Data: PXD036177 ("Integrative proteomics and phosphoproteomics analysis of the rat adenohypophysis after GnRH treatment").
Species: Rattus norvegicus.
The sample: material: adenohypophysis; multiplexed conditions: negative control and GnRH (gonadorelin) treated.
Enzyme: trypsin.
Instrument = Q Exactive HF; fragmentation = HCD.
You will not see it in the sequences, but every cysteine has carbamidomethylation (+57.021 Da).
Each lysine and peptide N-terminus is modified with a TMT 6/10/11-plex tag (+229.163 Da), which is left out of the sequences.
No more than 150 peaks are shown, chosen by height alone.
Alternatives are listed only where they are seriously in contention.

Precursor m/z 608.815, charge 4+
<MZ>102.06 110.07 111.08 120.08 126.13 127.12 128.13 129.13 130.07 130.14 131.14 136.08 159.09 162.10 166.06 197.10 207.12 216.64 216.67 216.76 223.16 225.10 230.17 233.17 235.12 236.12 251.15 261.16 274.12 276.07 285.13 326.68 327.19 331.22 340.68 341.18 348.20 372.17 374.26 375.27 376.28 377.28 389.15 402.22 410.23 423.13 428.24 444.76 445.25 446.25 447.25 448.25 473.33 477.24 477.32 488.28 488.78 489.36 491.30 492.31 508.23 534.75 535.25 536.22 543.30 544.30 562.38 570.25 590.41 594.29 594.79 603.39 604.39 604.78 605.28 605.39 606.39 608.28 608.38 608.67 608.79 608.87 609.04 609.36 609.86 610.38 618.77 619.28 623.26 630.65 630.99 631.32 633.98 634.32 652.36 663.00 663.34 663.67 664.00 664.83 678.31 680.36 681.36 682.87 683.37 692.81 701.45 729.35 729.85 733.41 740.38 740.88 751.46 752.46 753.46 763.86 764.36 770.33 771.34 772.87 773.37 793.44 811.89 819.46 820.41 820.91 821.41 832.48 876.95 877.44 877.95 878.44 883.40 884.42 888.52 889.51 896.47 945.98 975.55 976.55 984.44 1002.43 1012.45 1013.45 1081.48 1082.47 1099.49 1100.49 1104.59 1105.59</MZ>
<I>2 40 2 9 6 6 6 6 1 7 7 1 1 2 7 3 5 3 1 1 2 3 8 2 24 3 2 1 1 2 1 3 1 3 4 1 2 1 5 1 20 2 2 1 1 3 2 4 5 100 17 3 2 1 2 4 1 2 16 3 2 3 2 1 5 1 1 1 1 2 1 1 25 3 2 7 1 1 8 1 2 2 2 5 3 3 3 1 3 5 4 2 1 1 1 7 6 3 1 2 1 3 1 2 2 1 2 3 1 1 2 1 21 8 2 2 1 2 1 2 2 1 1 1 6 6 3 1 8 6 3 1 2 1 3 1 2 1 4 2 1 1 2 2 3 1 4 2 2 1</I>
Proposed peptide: TDPHLCDFLESHFLDK, 0.99
Mods: only the fixed ones
Chemical formula: C104[13C]8H168N24[15N]2O32S
Monoisotopic mass: 2431.2248 Da
Intensity explained: 82%
Bonds covered: 14 of 15
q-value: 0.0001
Observed mass: 2431.231 Da
Residues the ladder does not order: F8-L9
Fragment annotation: y1 (376.28) | y2 (491.30) | y3 (604.39) | y4 (751.46) | y5 (888.52) | y5++ (444.76) | y6 (975.55) | y6++ (488.28) | y7 (1104.59) | y9++ (682.87) | y10++ (740.38) | y11++ (820.41) | y12++ (876.95) | y13+++ (630.65) | y14+++ (663.00) | b1 (331.22) | b2 (446.25) | b3 (543.30) | b4 (680.36) | b4++ (340.68) | b5 (793.44) | b6++ (477.24) | b7++ (534.75) | b9++ (664.83) | b10++ (729.35) | b11++ (772.87) | y11-NH3++ (811.89) | b2-H2O (428.24) | b11-H2O++ (763.86) | a4 (652.36) | internal SH-CO (197.10) | internal PH-CO (207.12) | internal HL-CO (223.16) | internal SH (225.10) | internal FL-CO (233.17) | internal PH (235.12) | internal HL (251.15) | internal FL (261.16) | internal LC (274.12) | internal CD (276.07) | internal HF (285.13) | internal PHL (348.20) | internal SHF (372.17) | internal LCD (389.15) | internal CDF (423.13) | internal LCDF (536.22) | internal PHLCD (623.26) | internal PHLCDF (770.33) | immonium E (102.06) | immonium H (110.07) | immonium F (120.08) | intact tag (230.17) | reporter (126.13) | reporter (127.12) | reporter (128.13) | reporter (129.13) | reporter (130.14) | reporter (131.14) | immonium H M+1 (111.08) | internal PH M+1 (236.12) | b4++ M+1 (341.18) | y1 M+1 (377.28) | b2 M+1 (447.25) | b2 M+2 (448.25) | y6++ M+1 (488.78) | y2 M+1 (492.31) | b7++ M+1 (535.25) | b3 M+1 (544.30) | y3 M+1 (605.39) | y3 M+2 (606.39) | y13+++ M+1 (630.99) | y13+++ M+2 (631.32) | y14+++ M+1 (663.34) | y14+++ M+2 (663.67) | y14+++ M+3 (664.00) | b4 M+1 (681.36) | y9++ M+1 (683.37) | b10++ M+1 (729.85) | y10++ M+1 (740.88) | y4 M+1 (752.46) | y4 M+2 (753.46) | b11-H2O++ M+1 (764.36) | internal PHLCDF M+1 (771.34) | b11++ M+1 (773.37) | y11++ M+1 (820.91) | y11++ M+2 (821.41) | y12++ M+1 (877.44) | y12++ M+2 (877.95) | y12++ M+3 (878.44) | y5 M+1 (889.51) | y6 M+1 (976.55) | y7 M+1 (1105.59)